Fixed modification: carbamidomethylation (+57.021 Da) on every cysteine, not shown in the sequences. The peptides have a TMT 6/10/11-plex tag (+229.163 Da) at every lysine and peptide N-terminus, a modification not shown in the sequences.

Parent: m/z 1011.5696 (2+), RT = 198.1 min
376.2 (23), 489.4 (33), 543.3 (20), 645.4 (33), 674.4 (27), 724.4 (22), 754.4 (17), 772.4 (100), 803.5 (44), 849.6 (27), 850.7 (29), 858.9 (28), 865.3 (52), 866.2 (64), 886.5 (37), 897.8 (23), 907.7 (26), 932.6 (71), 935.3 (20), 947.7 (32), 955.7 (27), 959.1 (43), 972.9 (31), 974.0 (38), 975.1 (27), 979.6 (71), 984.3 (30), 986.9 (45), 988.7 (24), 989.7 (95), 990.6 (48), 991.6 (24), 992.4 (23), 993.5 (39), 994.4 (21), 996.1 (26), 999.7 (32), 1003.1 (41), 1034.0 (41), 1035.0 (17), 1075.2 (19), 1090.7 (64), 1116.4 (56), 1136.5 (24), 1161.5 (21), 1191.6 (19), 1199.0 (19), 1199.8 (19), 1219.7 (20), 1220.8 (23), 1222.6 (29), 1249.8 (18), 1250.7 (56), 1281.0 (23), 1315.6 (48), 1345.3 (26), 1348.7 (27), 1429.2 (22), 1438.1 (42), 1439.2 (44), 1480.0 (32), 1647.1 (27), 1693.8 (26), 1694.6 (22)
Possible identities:
* VTLMEEGFNPSVIK 99%
Modifications: only the fixed ones
Calculated monoisotopic mass: 2021.1273 Da
Precursor mass error: -1.3 ppm
Matched intensity: 39%
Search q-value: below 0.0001
Stretches of unproven order: T2-L3, P10-V12
Labelled peaks:
m/z 376.2: y1
m/z 489.4: y2
m/z 772.4: y5
m/z 886.5: y6
m/z 1034.0: y7
m/z 1090.7: y8
m/z 1219.7: y9
m/z 1348.7: y10
m/z 1480.0: y11
m/z 1693.8: y13
m/z 543.3: b3
m/z 674.4: b4
m/z 803.5: b5
m/z 932.6: b6
m/z 989.7: b7
m/z 1136.5: b8
m/z 1250.7: b9
m/z 1647.1: b13
m/z 754.4: y5-H2O
m/z 990.6: b7 M+1
m/z 1035.0: y7 M+1

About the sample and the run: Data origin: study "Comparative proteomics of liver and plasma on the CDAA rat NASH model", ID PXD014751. Material from Rattus norvegicus was analysed. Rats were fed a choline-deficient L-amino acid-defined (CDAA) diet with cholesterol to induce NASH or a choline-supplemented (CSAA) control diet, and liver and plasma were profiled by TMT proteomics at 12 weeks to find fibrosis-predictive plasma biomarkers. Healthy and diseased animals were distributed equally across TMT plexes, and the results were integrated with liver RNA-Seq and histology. Sample conditions: strain: Han Wistar (RjHan:WI); time: 12 weeks on diet; diet: CDAA and CSAA animals mixed in one TMT plex. The proteins were cleaved with trypsin. MS2 spectra: CID, acquired on Orbitrap Fusion Lumos. The fragment scans are low resolution (about ±0.5 m/z).